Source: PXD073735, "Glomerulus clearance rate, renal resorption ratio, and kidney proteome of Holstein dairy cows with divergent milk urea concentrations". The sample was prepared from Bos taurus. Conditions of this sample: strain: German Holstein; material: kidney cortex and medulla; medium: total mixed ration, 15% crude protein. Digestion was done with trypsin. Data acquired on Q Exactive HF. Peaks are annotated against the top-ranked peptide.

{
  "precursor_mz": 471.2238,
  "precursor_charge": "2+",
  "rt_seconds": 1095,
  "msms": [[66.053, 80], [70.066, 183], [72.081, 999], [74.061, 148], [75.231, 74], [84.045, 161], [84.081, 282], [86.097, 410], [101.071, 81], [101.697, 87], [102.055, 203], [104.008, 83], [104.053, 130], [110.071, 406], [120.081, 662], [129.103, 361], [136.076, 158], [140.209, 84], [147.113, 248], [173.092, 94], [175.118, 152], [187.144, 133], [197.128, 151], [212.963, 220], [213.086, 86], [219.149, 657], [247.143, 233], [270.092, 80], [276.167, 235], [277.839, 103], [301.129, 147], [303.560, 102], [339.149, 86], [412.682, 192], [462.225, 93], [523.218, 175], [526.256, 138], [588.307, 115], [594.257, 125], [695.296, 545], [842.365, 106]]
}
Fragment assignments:
ion	m/z
y1	147.113
y4	523.218
y5	594.257
y6	695.296
y7	842.365
b2	247.143
y1-H2O	129.103
y6-H2O^2	339.149
y7-H2O^2	412.682
a2	219.149
p-H2O^2	462.225
int(TA)	173.092
Imm-V	72.081
Imm-T	74.061
Imm-K-NH3	84.081
Imm-F	120.081
Candidate: VFTASC(pam)DK
Match confidence: 99%
Cleavages seen: 5 of 7 | Source protein: mRNA export factor (RAE1, Q5E9A4) | Residues the ladder does not order: S5-D7